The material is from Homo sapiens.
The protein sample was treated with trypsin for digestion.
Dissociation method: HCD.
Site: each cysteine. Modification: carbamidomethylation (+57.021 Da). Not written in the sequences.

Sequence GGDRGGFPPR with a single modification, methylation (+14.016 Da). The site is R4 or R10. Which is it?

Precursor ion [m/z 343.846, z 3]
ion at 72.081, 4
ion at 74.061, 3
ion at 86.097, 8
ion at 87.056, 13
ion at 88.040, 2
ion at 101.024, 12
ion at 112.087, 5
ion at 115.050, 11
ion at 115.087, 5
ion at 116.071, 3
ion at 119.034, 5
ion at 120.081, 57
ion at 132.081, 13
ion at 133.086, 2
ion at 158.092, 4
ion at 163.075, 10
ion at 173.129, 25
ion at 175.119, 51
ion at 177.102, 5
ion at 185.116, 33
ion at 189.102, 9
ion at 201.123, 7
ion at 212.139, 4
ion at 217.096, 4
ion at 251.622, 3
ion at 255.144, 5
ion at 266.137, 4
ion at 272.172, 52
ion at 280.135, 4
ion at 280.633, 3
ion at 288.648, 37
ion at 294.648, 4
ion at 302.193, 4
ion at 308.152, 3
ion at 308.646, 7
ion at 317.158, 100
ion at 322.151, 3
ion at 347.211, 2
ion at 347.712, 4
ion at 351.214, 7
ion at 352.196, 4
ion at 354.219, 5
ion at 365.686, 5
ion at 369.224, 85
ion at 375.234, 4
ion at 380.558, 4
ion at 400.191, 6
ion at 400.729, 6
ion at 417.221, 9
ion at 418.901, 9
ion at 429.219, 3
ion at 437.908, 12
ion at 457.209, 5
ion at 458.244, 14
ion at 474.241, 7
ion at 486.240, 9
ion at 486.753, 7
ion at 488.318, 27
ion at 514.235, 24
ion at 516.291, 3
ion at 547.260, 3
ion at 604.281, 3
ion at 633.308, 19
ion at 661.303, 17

Take y1 at 175.119, y2 at 272.172 and y3 at 369.224: this evidence fits R4 and not R10. The residue carrying it is R4: GGDR(+14.02)GGFPPR.

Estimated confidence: 99%
Interpreted peaks:
a2: 87.056
imm. D: 88.040
imm. R-NH3: 112.087
b2: 115.050
imm. F: 120.081
y1-NH3: 158.092
y1: 175.119
y3++: 185.116
y2-NH3: 255.144
y2: 272.172
b7-H2O++: 322.151
y3-H2O: 351.214
y3-NH3: 352.196
y3: 369.224
b4: 400.191
y7++: 400.729
a5: 429.219
b5: 457.209
y8++: 458.244
a6: 486.240
y9++: 486.753
b6: 514.235
y4: 516.291
a7: 633.308
b7: 661.303